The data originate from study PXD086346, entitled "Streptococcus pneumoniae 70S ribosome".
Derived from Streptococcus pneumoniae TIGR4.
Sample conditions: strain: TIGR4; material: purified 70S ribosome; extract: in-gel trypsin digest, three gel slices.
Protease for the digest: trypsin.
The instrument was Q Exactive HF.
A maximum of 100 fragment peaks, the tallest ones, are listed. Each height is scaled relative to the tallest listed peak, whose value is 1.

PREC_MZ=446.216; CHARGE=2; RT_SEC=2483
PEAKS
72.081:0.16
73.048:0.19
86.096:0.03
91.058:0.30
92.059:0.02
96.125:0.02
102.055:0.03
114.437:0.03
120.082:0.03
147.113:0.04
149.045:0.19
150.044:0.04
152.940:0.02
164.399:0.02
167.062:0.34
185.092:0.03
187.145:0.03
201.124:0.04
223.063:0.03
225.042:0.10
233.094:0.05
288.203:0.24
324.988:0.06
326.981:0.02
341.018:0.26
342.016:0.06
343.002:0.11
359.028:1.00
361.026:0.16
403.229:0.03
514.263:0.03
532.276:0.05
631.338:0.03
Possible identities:
1. EMVEDLR | 98%
PTMs: none
Theoretical neutral mass: 890.4168 Da
Explained intensity: 17%
Cleavages seen: 4 of 6
Protein: Probable purine biosynthesis transcriptional regulator PurR (purR, P65832)
Fragment ions: y2 (288.203) | V immonium (72.081) | a2 (233.094) | y4 (532.276) | y4-H2O (514.263) | y3 (403.229) | L/I immonium (86.096) | y5 (631.338) | a1 (102.055)